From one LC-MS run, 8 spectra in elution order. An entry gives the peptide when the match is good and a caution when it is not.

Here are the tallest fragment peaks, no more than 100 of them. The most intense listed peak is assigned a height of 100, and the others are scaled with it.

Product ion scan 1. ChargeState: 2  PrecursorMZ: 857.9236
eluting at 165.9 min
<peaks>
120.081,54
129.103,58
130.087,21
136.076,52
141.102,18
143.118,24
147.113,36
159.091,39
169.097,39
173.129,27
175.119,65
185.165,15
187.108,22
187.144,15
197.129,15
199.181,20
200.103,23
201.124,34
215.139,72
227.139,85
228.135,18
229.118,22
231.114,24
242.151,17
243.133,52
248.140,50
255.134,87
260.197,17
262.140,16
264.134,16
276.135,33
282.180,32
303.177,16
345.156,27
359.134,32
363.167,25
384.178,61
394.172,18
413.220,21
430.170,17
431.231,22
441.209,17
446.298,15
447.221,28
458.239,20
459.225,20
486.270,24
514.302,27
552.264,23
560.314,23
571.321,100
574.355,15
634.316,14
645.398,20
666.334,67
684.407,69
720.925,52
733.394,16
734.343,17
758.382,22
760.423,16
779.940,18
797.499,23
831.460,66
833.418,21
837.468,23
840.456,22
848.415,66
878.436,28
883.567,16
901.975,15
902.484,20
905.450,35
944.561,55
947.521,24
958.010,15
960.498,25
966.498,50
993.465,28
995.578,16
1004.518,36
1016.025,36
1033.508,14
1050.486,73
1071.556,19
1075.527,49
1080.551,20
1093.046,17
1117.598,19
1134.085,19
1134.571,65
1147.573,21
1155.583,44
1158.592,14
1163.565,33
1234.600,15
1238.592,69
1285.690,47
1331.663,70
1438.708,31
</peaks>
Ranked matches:
1. QFSIYDEADAQSLVK via the M+1 peak, 0.99
Share of listed intensity explained: 24%
Bonds covered: 11 of 14
Fragment assignments: 120.08 immonium F | 129.10 y1-H2O | 130.09 y1-NH3 | 136.08 immonium Y | 147.11 y1 | 248.14 a2 | 276.14 b2 | 345.16 b3-H2O | 363.17 b3 | 446.30 y4 | 458.24 b4-H2O | 459.23 b4-NH3 | 574.36 y5 | 645.40 y6 | 760.42 y7 | 831.46 y8 | 848.42 p-H2O²⁺ | 960.50 y9 | 1075.53 y10 | 1238.59 y11 | 1438.71 y13

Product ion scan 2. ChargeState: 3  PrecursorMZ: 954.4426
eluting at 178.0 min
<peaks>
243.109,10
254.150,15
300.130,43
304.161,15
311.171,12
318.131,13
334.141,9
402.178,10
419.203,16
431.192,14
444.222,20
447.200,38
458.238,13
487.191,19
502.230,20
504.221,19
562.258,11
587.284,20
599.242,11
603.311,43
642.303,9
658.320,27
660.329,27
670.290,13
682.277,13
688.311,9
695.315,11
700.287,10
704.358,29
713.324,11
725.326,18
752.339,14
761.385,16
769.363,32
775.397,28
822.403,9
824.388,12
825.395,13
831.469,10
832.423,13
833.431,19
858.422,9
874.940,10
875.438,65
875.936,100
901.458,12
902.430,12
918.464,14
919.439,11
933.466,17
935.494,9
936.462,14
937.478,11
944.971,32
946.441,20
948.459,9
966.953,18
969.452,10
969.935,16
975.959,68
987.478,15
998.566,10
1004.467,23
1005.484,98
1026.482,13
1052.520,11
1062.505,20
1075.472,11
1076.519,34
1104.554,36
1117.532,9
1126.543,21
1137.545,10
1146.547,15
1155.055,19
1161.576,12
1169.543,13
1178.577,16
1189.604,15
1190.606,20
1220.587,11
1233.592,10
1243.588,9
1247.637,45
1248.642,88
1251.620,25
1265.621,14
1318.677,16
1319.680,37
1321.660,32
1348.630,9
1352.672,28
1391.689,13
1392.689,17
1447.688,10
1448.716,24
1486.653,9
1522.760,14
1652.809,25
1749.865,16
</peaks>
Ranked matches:
1. DLDYYLRYSTYAM[Oxidation]LAGDTSILDER via the M+1 peak, 0.65
Fragment assignments: 304.16 y2 | 833.43 y7 | 948.46 y8 | 987.48 y9-H2O | 1005.48 y9 | 1076.52 y10 | 1189.60 y11 | 1190.61 y11+i

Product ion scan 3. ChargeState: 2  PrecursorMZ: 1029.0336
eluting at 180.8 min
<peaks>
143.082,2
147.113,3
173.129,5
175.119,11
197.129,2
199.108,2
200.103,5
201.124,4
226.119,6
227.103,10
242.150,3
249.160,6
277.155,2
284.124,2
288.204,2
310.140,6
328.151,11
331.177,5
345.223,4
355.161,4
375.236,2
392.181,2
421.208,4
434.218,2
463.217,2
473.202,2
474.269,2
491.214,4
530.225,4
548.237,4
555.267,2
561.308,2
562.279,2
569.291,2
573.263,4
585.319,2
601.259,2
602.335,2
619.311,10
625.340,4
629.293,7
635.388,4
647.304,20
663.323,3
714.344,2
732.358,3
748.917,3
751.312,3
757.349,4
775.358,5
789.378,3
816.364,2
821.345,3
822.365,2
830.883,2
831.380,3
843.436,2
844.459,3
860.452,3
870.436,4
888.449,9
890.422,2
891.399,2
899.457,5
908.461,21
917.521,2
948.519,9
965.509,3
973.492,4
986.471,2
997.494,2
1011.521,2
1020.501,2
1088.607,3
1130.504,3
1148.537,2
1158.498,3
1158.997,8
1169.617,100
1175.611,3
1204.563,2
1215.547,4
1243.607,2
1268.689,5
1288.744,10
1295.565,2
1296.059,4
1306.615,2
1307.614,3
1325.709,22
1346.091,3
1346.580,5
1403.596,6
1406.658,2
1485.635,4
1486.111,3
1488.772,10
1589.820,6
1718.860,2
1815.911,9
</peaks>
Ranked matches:
1. GAIPETYGVPVEEIQEGIR, 0.99
Share of listed intensity explained: 58%
Bonds covered: 13 of 18
Termini: one end was not made by the enzyme
Fragment assignments: 175.12 y1 | 197.13 VP internal | 199.11 PE-CO internal | 227.10 PE internal | 242.15 b3 | 288.20 y2 | 310.14 PET-H2O internal | 328.15 PET internal | 345.22 y3 | 421.21 TYGV internal | 474.27 y4 | 491.21 PETY internal | 548.24 PETYG internal | 569.29 b6 | 585.32 y10²⁺ | 647.30 PETYGV internal | 714.34 b7-H2O | 732.36 b7 | 789.38 b8 | 844.46 y7 | 860.45 a9 | 870.44 b9-H2O | 888.45 b9 | 899.46 y16-H2O²⁺ | 908.46 y16²⁺ | 973.49 y8 | 1169.62 y10 | 1268.69 y11 | 1325.71 y12 | 1488.77 y13 | 1589.82 y14 | 1718.86 y15 | 1815.91 y16

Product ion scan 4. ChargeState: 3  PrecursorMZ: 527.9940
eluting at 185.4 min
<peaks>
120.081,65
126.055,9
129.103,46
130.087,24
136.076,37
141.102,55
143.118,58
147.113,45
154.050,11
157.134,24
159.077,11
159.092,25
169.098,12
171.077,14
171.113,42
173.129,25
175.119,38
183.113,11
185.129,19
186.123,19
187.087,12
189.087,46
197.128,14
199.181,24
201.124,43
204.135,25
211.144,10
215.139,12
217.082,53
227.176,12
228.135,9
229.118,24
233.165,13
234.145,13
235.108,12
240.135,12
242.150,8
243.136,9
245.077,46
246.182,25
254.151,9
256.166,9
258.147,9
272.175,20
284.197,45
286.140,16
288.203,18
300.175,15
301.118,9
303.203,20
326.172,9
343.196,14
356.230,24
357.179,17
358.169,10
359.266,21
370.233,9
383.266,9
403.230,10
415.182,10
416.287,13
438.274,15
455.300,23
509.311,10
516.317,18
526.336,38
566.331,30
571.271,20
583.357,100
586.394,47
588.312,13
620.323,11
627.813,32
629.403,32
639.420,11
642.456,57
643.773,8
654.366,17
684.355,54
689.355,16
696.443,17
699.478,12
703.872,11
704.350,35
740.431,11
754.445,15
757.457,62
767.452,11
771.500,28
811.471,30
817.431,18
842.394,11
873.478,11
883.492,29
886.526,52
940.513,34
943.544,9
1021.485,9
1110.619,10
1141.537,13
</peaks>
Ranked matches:
1. [Carbamidomethyl]-KAVVAGLDELGLLVK, 0.50
2. K[Carbamidomethyl]AVVAGLDELGLLVK, 0.40
The fragments leave the site open.
Fragment assignments, assuming the first: 129.10 y1-H2O | 130.09 y1-NH3 | 147.11 y1 | 186.12 b1 | 228.14 VAG internal | 240.14 b2-NH3 | 242.15 AGL internal | 246.18 y2 | 284.20 LGL internal | 286.14 GLD internal | 356.23 b3 | 357.18 AGLD internal | 359.27 y3 | 383.27 GLLV internal | 415.18 GLDE internal | 438.27 b4-NH3 | 455.30 b4 | 509.31 b5-NH3 | 526.34 b5 | 566.33 b6-NH3 | 583.36 b6 | 642.46 y6 | 696.44 b7 | 771.50 y7 | 811.47 b8 | 886.53 y8 | 940.51 b9 | 1110.62 b11

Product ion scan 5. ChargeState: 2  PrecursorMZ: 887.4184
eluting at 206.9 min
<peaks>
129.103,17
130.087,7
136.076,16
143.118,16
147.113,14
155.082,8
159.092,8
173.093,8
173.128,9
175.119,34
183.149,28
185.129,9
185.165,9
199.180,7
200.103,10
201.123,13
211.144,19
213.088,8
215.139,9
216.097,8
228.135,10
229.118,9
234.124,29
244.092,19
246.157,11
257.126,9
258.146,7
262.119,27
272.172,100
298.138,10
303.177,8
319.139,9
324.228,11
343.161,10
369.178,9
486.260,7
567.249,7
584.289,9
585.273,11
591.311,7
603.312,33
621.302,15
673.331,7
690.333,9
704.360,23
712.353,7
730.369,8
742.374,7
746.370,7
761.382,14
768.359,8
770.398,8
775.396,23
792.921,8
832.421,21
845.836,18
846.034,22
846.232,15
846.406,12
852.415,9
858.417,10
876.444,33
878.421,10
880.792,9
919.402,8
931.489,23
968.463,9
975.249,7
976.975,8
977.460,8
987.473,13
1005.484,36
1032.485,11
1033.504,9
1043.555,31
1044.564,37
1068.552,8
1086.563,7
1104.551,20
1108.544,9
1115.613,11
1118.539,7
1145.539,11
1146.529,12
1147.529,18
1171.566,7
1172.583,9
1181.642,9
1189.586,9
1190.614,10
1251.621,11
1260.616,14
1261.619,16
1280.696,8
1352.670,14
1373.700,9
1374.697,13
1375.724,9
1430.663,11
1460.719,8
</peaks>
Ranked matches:
1. QDVN[Deamidated]GIETFFFSDPR via the M+1 peak, 0.50
Fragment assignments: 175.12 y1 | 216.10 a2 | 244.09 b2 | 272.17 y2 | 343.16 b3 | 621.30 y5 | 768.36 y6 | 1145.54 y9 | 1430.66 y12

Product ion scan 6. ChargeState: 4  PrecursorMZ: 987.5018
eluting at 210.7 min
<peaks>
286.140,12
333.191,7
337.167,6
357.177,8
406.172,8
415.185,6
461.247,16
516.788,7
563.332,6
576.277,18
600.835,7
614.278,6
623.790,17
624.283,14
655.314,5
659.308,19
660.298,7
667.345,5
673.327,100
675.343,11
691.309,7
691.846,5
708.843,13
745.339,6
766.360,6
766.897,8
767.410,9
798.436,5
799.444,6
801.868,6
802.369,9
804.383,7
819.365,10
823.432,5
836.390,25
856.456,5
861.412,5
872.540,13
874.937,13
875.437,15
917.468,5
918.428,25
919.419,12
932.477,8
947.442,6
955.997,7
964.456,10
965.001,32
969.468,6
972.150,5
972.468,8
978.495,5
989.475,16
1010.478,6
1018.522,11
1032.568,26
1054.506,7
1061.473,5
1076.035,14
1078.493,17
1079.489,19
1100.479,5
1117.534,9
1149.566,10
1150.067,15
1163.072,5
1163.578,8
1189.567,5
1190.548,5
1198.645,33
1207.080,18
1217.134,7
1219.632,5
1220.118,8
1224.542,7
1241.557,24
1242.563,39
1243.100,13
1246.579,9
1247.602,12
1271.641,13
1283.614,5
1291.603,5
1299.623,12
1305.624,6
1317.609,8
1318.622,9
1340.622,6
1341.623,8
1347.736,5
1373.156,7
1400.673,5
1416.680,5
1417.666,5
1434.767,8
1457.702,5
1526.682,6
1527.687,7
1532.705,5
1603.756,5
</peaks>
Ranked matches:
1. AIQLHPLVC[Carbamidomethyl]PAFNADFDGDQMAVHVPLAIEAQTEAR via the M+2 peak, 0.90
Share of listed intensity explained: 22%
Bonds covered: 15 of 35
Fragment assignments: 516.79 b9²⁺ | 563.33 b5 | 600.84 b11²⁺ | 675.34 y6 | 766.90 b14²⁺ | 804.38 y7 | 872.54 b8 | 917.47 y8 | 932.48 y17²⁺ | 1018.52 y19²⁺ | 1032.57 b9 | 1076.04 y20²⁺ | 1149.57 y21²⁺ | 1150.07 y21²⁺+i | 1198.65 y11 | 1207.08 y22²⁺ | 1247.60 b23-NH3²⁺ | 1299.62 y24²⁺ | 1347.74 b12 | 1373.16 y25²⁺ | 1434.77 y13

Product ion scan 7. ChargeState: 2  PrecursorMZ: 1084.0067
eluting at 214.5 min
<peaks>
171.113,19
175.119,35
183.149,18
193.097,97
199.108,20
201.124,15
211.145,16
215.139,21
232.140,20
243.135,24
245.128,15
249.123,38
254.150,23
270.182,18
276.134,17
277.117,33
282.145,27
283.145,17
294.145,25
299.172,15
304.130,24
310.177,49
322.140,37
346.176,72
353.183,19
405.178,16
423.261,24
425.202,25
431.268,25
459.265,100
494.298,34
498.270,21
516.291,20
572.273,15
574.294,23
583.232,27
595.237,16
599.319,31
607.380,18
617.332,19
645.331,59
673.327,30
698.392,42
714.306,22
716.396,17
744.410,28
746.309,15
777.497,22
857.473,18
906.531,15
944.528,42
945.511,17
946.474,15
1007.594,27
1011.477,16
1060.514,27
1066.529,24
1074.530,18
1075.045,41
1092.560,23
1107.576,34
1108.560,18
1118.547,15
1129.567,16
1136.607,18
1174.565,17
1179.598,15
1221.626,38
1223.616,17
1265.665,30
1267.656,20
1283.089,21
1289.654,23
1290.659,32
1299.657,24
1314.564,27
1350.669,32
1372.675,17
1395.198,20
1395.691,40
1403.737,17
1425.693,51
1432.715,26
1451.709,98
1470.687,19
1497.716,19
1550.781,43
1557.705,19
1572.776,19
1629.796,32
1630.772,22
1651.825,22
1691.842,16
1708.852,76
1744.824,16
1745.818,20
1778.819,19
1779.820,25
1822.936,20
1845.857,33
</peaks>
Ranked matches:
1. [Carbamidomethyl]-YTTDGFC[Carbamidomethyl]EETEGLLALYK, 0.65
Fragment assignments: 193.10 a1 | 294.15 a2 | 304.13 b2-H2O | 310.18 y2 | 322.14 b2 | 405.18 b3-H2O | 423.26 y3 | 494.30 y4 | 595.24 b5 | 607.38 y5 | 777.50 y7 | 906.53 y8 | 1136.61 y10 | 1265.67 y11 | 1425.69 y12 | 1572.78 y13 | 1629.80 y14 | 1744.82 y15 | 1745.82 y15+i | 1845.86 y16

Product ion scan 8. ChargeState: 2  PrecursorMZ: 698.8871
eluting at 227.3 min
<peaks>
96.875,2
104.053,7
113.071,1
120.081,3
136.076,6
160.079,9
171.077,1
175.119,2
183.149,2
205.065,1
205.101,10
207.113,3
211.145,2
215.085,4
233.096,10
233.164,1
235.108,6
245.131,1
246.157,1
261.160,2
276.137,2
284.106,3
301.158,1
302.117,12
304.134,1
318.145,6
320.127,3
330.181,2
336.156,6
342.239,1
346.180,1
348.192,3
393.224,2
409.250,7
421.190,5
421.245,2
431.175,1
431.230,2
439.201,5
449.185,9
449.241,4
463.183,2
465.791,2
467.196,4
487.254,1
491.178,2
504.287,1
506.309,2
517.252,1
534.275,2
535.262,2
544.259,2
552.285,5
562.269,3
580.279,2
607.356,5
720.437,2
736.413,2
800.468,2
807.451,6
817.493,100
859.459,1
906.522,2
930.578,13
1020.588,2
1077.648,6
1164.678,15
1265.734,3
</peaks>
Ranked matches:
1. MTSFLPITLFAR, 0.99
Share of listed intensity explained: 80%
Bonds covered: 11 of 11
Termini: one end was not made by the enzyme
Fragment assignments: 104.05 immonium M | 120.08 immonium F | 175.12 y1 | 183.15 LP-CO internal | 205.10 a2 | 207.11 SF-CO internal | 211.15 LP internal | 215.09 b2-H2O | 233.10 b2 | 233.16 FL-CO internal | 235.11 SF internal | 246.16 y2 | 261.16 FL internal | 302.12 b3-H2O | 318.15 TSF-H2O internal | 320.13 b3 | 330.18 SFL-H2O internal | 336.16 TSF internal | 348.19 SFL internal | 393.22 y3 | 409.25 y7²⁺ | 439.20 a4 | 449.19 b4-H2O | 449.24 TSFL internal | 465.79 y8²⁺ | 467.20 b4 | 506.31 y4 | 552.29 a5 | 562.27 b5-H2O | 580.28 b5 | 607.36 y5 | 720.44 y6 | 800.47 y7-NH3 | 817.49 y7 | 930.58 y8 | 1077.65 y9 | 1164.68 y10 | 1265.73 y11

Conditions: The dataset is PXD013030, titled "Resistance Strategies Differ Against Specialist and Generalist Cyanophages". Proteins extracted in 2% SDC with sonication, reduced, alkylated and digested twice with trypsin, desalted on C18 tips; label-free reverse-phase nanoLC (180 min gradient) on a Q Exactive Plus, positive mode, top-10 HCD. Experimental condition: organism: Synechococcus; treatment: cyanophage infection. Enzyme: trypsin. Fragmentation used: HCD.